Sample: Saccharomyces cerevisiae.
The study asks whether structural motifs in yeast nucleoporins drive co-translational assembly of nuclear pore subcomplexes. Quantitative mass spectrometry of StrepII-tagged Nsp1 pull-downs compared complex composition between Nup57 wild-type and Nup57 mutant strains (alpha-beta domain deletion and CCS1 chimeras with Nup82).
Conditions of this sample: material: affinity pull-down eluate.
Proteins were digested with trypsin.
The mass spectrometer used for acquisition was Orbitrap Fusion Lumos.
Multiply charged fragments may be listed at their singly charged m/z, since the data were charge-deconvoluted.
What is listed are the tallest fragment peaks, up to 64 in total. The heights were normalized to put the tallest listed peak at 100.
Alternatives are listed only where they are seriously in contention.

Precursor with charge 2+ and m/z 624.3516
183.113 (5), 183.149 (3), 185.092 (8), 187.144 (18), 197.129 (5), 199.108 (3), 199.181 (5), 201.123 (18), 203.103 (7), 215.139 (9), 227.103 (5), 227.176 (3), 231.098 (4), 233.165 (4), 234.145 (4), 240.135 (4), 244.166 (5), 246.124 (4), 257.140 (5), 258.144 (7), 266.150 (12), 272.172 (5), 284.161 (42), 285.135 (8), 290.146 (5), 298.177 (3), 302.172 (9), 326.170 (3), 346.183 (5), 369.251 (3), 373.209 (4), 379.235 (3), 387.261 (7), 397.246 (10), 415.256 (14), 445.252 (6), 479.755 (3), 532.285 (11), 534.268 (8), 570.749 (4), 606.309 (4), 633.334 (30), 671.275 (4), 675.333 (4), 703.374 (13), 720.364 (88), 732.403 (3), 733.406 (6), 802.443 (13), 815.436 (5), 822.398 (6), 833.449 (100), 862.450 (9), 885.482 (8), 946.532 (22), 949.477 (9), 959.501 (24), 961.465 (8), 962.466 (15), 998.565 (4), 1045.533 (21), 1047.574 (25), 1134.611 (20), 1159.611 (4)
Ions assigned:
* 346.183 = y3
* 445.252 = y4
* 532.285 = y5
* 633.334 = y6
* 720.364 = y7
* 833.449 = y8
* 946.532 = y9
* 1047.574 = y10
* 1134.611 = y11
* 201.123 = b2
* 302.172 = b3
* 415.256 = b4
* 815.436 = y8-H2O
* 183.113 = b2-H2O
* 284.161 = b3-H2O
* 397.246 = b4-H2O
* 387.261 = a4
* 187.144 = int TI-CO
* 197.129 = int TI-H2O
* 199.181 = int IL-CO
* 215.139 = int TI
* 227.176 = int IL
Candidates, best first: {"ISTILSTSVGNR": "99%"}
Modifications: none; Formula: C52H94N16O19; Monoisotopic mass: 1246.6881 Da; Explained intensity: 62%; Cleavages seen: 9 of 11; Protein: Cytoplasmic export protein 1 (CEX1, Q12453); Residues: 450-461; Protein's organism: Saccharomyces cerevisiae